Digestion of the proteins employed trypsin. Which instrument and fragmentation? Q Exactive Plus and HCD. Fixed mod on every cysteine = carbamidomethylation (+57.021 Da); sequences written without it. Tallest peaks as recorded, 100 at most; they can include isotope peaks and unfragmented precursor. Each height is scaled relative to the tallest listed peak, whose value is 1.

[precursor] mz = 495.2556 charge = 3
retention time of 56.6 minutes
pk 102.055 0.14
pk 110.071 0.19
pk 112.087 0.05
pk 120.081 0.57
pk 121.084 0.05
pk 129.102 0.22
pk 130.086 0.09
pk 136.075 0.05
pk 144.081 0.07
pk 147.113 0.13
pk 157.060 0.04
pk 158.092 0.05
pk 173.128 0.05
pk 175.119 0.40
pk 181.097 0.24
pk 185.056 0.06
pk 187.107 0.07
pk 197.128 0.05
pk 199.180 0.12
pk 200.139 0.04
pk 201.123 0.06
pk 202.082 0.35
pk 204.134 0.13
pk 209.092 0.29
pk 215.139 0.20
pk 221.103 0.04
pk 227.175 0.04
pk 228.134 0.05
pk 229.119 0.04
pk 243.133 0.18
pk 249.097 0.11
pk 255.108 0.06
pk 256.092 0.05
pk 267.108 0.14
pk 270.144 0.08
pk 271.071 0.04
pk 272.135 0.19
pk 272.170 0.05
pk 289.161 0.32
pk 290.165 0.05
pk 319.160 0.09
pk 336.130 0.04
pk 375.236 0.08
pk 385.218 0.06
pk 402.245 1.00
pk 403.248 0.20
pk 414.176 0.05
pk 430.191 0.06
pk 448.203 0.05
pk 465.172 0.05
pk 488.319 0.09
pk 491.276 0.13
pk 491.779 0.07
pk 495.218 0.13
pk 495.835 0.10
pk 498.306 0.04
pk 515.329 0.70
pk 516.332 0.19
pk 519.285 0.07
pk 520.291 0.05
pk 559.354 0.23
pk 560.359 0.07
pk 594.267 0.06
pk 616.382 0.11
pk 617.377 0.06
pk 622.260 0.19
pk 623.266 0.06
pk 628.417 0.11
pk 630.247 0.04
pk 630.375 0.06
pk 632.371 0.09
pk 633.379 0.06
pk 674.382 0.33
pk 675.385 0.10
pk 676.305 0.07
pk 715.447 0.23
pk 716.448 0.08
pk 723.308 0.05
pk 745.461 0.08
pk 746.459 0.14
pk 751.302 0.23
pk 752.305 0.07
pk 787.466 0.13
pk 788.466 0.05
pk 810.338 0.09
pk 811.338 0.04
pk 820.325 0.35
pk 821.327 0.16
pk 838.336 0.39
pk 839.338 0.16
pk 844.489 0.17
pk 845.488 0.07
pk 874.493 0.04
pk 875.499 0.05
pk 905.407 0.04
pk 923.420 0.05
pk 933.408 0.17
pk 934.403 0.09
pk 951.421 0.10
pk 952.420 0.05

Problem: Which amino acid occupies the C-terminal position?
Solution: R (arginine).

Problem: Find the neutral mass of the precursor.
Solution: 1482.745 Da, which is the difference m/z − 1.00728 multiplied by 3.

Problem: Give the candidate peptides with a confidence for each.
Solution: EPFEHESLLLNR, probability 0.99

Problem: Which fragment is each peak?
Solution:
102.055 → a1
110.071 → imm(H)
112.087 → imm(R-NH3)
120.081 → imm(F)
121.084 → imm(F) isotope
158.092 → y1-NH3
173.128 → SL-CO internal
175.119 → y1
199.180 → LL-CO internal
200.139 → LN-CO internal
201.123 → SL internal
209.092 → b2-H2O
227.175 → LL internal
228.134 → LN internal
249.097 → EH-H2O internal
267.108 → EH internal
272.135 → y2-NH3
289.161 → y2
290.165 → y2 isotope
385.218 → y3-NH3
402.245 → y3
403.248 → y3 isotope
414.176 → FEH internal
491.276 → y8^2+
491.779 → y8^2+ isotope
498.306 → y4-NH3
515.329 → y4
516.332 → y4 isotope
622.260 → b5-H2O
623.266 → b5-H2O isotope
628.417 → y5
715.447 → y6
716.448 → y6 isotope
751.302 → b6-H2O
752.305 → b6-H2O isotope
838.336 → b7-H2O
839.338 → b7-H2O isotope
844.489 → y7
845.488 → y7 isotope
951.421 → b8-H2O
952.420 → b8-H2O isotope

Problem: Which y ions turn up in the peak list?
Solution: y1, y2, y3, y4, y5, y6, y7 and y8.

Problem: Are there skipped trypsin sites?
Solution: Zero.

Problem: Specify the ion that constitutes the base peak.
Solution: The ion y3 accounts for m/z 402.245: the last 3 residues (LNR), charge 1+.